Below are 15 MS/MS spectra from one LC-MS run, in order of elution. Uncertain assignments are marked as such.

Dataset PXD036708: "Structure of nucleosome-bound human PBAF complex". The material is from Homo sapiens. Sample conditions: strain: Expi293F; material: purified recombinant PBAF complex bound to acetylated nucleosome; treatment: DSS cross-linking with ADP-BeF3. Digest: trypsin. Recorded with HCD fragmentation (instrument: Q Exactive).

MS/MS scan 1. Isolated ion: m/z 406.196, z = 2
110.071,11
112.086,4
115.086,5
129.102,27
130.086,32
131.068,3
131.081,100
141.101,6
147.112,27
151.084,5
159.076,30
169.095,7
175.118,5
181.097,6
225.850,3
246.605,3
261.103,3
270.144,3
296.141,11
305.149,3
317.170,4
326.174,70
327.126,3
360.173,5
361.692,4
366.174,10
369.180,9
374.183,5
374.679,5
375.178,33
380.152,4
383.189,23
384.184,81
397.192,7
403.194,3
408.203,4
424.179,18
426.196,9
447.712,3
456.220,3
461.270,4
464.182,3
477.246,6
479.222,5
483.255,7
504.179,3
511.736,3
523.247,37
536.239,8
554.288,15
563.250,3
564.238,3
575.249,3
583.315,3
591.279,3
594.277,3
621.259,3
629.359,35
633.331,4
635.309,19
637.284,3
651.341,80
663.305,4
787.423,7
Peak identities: no assignments
Peptide: none found

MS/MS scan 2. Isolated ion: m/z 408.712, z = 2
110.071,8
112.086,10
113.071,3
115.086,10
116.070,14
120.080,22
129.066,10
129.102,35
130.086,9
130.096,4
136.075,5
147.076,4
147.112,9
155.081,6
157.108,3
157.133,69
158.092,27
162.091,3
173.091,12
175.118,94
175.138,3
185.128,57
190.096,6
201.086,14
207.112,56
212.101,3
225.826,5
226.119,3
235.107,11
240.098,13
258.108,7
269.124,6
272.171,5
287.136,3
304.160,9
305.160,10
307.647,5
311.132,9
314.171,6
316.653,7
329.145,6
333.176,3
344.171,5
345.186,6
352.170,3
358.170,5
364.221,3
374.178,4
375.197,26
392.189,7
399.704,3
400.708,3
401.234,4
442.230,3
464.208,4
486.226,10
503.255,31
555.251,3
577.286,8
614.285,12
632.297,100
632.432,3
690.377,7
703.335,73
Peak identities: 175.118 [y1], 304.160 [y2], 375.197 [y3], 503.255 [y4], 632.297 [y5], 316.653 [y5 2+], 703.335 [y6], 352.170 [y6 2+], 185.128 [b2], 314.171 [b3], 442.230 [b4], 157.108 [y1-H2O], 158.092 [y1-NH3], 287.136 [y2-NH3], 358.170 [y3-NH3], 486.226 [y4-NH3], 614.285 [y5-H2O], 307.647 [y5-H2O 2+], 157.133 [a2], 399.704 [prec-H2O 2+], 173.091 [int. AE-CO], 201.086 [int. AE], 240.098 [int. EQ-H2O], 258.108 [int. EQ], 311.132 [int. AEQ-H2O], 329.145 [int. AEQ], 112.086 [imm R-NH3]
Peptide: LAEQAER
Assignment confidence: highly likely, 90%
Next best: none in contention
Cleavages seen: 6 of 6; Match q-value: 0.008

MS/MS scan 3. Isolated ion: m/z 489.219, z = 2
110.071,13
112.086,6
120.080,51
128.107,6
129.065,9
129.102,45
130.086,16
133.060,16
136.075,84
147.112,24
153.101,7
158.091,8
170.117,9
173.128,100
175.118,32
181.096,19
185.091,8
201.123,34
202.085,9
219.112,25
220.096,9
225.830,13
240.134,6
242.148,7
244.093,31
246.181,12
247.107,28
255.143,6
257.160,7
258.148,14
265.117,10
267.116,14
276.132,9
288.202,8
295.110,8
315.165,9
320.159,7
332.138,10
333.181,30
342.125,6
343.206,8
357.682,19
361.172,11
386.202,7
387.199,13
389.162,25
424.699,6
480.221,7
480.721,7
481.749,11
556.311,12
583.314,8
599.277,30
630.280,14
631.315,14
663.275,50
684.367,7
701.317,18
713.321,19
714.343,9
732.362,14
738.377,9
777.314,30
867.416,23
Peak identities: no assignments
Peptide: no peptide assigned

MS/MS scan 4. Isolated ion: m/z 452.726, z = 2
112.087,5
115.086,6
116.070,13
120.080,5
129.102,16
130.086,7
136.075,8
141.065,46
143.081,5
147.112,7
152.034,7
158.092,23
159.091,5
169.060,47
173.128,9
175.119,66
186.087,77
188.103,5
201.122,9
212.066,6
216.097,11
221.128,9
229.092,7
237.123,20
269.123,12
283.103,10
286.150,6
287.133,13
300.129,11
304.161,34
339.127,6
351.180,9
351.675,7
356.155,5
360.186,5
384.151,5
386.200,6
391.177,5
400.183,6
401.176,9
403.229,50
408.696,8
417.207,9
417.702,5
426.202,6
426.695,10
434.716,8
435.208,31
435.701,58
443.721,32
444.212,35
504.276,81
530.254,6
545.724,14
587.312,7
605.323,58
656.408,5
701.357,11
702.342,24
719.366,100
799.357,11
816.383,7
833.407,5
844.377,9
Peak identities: 175.119 [y1], 403.229 [y3], 504.276 [y4], 719.366 [y6], 360.186 [y6 2+], 833.407 [y7], 417.207 [y7 2+], 186.087 [b2], 287.133 [b3], 401.176 [b4], 386.200 [y3-NH3], 701.357 [y6-H2O], 702.342 [y6-NH3], 351.180 [y6-H2O 2+], 351.675 [y6-NH3 2+], 816.383 [y7-NH3], 408.696 [y7-NH3 2+], 169.060 [b2-NH3], 269.123 [b3-H2O], 384.151 [b4-NH3], 158.092 [a2], 443.721 [prec-H2O 2+], 444.212 [prec-NH3 2+], 188.103 [int. NT-CO], 216.097 [int. NT], 112.087 [imm R-NH3]
Peptide: ANTNTDLR
Assignment confidence: more likely than not, 75%
Next best: none in contention

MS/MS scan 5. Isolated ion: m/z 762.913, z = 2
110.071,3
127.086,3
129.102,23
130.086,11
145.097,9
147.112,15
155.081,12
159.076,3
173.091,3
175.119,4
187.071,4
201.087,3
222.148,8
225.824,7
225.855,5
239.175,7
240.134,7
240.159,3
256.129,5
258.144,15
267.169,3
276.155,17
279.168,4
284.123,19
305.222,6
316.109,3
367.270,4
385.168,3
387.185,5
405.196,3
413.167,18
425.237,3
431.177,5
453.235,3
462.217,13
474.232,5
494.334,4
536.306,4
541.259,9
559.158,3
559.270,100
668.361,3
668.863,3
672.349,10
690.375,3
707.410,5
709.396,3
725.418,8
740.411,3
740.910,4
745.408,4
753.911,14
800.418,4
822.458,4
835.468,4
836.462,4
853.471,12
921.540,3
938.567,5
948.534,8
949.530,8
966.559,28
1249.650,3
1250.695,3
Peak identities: 147.112 [y1], 276.155 [y2], 405.196 [y3], 559.270 [y5], 800.418 [y8], 725.418 [b7], 966.559 [b10], 129.102 [y1-H2O], 130.086 [y1-NH3], 258.144 [y2-H2O], 387.185 [y3-H2O], 541.259 [y5-H2O], 707.410 [b7-H2O], 949.530 [b10-NH3], 938.567 [a10], 753.911 [prec-H2O 2+], 127.086 [int. GP-CO], 155.081 [int. GP], 284.123 [int. GPE], 413.167 [int. GPEE]
Peptide: DLLVNIGVAAGPEEK
Assignment confidence: about even, 40%
Next best: DLLVNIGVAAPGEEK [less likely, 5%]
The peaks leave doubt about the order of one residue pair.

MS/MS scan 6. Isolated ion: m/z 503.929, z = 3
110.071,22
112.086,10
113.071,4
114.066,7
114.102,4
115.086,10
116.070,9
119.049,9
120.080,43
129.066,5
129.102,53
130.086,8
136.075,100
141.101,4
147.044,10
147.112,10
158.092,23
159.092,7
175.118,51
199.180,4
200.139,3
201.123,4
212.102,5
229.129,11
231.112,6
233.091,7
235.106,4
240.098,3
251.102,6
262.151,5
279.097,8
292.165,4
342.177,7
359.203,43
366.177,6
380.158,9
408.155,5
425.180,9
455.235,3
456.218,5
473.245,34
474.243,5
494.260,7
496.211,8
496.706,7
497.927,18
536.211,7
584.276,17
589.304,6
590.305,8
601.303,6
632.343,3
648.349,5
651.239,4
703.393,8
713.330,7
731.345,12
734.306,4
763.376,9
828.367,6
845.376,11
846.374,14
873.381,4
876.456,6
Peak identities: no assignments
Peptide: no peptide assigned

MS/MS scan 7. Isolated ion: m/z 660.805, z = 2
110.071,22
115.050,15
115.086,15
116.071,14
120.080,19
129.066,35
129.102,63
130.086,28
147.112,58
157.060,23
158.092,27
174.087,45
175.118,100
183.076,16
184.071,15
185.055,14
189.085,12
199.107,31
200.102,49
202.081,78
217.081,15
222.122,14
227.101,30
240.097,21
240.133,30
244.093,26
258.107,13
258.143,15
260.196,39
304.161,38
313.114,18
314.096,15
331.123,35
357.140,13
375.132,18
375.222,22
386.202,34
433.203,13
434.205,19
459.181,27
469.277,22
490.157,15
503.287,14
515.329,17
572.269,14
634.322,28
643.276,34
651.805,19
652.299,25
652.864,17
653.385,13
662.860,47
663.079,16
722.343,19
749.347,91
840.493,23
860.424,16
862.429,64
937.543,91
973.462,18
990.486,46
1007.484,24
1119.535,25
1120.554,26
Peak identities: no assignments
Peptide: not identified

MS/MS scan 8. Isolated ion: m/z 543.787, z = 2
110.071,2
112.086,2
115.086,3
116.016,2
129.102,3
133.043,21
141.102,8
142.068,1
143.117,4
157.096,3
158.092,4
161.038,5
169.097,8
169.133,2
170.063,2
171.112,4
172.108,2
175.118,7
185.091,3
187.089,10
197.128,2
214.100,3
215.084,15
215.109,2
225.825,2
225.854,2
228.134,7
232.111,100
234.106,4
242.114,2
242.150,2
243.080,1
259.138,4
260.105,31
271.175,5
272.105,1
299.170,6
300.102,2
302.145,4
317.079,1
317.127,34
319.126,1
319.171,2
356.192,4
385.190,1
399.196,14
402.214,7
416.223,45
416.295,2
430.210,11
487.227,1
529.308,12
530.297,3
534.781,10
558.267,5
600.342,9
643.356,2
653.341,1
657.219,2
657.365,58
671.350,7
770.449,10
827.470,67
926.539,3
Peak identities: no assignments
Peptide: no peptide assigned

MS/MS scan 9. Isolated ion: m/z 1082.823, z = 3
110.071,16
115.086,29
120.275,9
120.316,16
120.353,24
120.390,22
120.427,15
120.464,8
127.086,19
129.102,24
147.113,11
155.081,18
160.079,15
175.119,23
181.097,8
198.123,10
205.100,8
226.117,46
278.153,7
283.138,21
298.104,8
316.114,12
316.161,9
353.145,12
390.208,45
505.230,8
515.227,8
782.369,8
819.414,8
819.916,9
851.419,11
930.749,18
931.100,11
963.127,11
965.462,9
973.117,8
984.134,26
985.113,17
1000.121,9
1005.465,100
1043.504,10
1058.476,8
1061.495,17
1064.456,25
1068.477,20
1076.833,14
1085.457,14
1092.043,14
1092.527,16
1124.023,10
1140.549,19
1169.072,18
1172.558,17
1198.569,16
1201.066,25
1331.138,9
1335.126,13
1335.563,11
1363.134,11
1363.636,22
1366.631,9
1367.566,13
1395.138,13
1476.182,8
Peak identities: 175.119 [y1], 390.208 [y3], 505.230 [y4], 851.419 [y16 2+], 965.462 [y19 2+], 1124.023 [y22 2+], 1172.558 [y23 2+], 1201.066 [y24 2+], 1366.631 [y27 2+], 1395.138 [y28 2+], 973.117 [y29 3+], 1005.465 [y30 3+], 515.227 [b5], 1169.072 [y24-CH4SO 2+], 1363.134 [y28-CH4SO 2+], 205.100 [a2], 1061.495 [prec-CH4SO 3+], 1076.833 [prec-H2O 3+], 283.138 [int. PQG], 1363.636 [y28-CH4SO 2+ M+1]
Peptide: MTPQGPSM[+15.9949]GPPGYGGNPSVRPGLAQSGM[+15.9949]DQSR
Assignment confidence: highly likely, 90%
Next best: none in contention
Cleavages seen: 12 of 31; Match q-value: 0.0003

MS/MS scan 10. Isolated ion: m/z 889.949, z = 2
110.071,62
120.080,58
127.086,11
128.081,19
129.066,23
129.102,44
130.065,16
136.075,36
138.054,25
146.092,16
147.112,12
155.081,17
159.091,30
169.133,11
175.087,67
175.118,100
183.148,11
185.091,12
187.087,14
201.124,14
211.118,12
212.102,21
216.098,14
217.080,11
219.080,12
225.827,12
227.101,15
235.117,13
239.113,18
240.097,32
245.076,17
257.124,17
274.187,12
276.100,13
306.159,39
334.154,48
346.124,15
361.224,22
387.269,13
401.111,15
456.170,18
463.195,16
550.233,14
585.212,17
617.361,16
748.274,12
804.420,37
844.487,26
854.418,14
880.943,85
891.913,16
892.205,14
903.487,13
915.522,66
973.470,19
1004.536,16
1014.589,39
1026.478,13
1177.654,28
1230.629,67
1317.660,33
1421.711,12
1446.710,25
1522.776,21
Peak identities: no assignments
Peptide: none found
Seems to contain ions of: FWESPETVSQLDSVR (2+), giving 175.118 [y1], 274.187 [y2], 334.154 [b2], 463.195 [b3], 550.233 [b4], 804.420 [y7], 903.487 [y8], 1004.536 [y9], 1230.629 [y11], 1317.660 [y12], 1446.710 [y13]

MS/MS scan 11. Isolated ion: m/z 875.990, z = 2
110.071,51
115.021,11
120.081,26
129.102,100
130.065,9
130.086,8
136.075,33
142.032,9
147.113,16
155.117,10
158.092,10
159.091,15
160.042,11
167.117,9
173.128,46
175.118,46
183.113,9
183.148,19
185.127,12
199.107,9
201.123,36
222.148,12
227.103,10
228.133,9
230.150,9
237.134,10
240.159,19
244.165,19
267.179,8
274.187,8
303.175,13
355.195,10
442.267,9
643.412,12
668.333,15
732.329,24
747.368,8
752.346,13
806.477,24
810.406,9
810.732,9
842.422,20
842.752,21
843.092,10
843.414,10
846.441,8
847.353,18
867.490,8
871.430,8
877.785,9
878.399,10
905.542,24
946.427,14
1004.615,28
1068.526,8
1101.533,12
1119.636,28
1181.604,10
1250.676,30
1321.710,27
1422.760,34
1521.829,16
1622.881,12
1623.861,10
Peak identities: no assignments
Peptide: not identified

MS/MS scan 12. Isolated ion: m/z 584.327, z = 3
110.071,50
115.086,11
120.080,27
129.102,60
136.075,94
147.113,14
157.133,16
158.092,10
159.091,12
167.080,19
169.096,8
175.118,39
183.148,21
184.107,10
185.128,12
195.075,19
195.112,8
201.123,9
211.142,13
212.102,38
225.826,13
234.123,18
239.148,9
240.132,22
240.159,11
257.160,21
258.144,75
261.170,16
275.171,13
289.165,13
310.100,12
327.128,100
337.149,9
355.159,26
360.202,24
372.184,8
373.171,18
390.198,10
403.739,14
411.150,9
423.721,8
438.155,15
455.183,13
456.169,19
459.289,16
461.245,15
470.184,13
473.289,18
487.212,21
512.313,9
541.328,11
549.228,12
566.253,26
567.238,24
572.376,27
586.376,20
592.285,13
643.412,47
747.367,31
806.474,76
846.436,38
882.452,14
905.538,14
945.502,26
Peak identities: 147.113 [y1], 806.474 [y7], 403.739 [y7 2+], 905.538 [y8], 747.367 [b6], 846.436 [b7], 423.721 [b7 2+], 945.502 [b8], 129.102 [y1-H2O], 459.289 [y4-H2O], 201.123 [a2], 120.080 [imm F]
Peptide: IDEKNFVVVMVTKTK
Assignment confidence: about even, 40%
Next best: none in contention

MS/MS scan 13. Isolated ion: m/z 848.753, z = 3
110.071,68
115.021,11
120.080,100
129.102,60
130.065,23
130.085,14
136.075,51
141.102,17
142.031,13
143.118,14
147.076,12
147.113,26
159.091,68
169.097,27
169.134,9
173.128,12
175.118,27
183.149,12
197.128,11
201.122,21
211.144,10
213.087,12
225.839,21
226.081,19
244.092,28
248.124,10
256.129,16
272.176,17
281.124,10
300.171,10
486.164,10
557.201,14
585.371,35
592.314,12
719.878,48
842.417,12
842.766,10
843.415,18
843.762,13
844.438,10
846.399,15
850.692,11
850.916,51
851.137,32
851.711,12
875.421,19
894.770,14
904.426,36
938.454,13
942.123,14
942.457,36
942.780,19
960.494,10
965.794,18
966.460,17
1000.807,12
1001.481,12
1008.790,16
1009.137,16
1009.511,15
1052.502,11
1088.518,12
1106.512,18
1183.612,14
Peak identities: 175.118 [y1], 585.371 [y5], 1183.612 [y11], 592.314 [y11 2+], 719.878 [y14 2+], 1106.512 [b9], 256.129 [int. PAS], 120.080 [imm F], 159.091 [imm W]
Peptide: FLQTEDSWVPASPDTGLDPLTVR
Assignment confidence: less likely, 35%
Next best: none in contention

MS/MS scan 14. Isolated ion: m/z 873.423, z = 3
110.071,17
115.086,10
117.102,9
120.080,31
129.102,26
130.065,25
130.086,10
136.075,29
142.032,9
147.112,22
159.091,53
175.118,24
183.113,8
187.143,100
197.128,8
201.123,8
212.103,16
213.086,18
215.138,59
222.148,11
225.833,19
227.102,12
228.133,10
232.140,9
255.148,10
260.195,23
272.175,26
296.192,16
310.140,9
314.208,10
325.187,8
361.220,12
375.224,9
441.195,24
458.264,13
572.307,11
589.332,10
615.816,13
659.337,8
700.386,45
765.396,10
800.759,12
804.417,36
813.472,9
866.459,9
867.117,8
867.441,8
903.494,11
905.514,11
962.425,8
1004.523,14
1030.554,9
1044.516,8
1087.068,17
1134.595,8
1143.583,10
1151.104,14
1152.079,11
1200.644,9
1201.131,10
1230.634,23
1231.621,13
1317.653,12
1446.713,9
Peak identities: no assignments
Peptide: no peptide assigned

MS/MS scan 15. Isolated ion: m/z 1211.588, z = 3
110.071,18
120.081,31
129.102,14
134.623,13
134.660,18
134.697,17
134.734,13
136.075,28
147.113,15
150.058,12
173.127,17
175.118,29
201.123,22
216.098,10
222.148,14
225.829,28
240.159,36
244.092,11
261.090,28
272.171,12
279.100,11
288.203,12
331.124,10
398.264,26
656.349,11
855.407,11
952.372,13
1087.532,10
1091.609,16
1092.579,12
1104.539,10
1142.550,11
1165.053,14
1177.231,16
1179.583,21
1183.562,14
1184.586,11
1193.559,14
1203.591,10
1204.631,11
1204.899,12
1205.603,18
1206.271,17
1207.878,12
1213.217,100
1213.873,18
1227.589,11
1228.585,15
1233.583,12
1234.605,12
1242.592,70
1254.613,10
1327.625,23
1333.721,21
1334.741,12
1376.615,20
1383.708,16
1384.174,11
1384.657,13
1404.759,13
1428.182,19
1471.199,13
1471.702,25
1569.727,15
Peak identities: no assignments
Peptide: not identified